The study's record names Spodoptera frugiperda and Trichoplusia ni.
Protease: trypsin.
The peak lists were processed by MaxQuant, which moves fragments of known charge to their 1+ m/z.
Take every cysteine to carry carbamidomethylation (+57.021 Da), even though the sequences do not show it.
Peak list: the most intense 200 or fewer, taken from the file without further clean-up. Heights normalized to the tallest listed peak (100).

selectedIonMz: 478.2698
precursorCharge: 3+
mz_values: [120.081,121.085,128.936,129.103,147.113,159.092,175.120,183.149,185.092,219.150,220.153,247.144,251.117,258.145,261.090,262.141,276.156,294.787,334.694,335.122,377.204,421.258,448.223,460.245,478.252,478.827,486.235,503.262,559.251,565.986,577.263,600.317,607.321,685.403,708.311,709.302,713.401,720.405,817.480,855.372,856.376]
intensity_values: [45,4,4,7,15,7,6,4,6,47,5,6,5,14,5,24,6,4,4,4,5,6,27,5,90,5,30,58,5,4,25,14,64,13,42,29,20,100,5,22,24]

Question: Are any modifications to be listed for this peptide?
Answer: No modifications to list.

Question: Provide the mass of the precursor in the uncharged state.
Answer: It comes to 1431.788 Da, via (m/z − 1.00728) × 3.

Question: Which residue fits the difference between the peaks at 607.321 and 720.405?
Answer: The step is 113.084; leucine or isoleucine (L/I) has residue mass 113.084 and matches it.

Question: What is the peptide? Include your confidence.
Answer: {"KPYNPILGEVFR": "99%"}

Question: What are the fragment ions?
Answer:
- y1, 175.12
- y3, 421.26
- y5, 607.32
- y6, 720.41
- b4, 503.26
- b5, 600.32
- b6, 713.40
- b4-NH3, 486.24
- a6, 685.40
- int(VF-CO), 219.15
- int(VF), 247.14
- immonium F, 120.08
- immonium F iso1, 121.09
- int(VF-CO) iso1, 220.15

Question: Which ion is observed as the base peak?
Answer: It is y6 at m/z 720.405: the last 6 residues (LGEVFR), charge 1+.

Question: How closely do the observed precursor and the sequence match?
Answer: theoretical_mz=478.2698; error=+0.1 ppm.

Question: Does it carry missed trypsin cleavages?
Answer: There are none.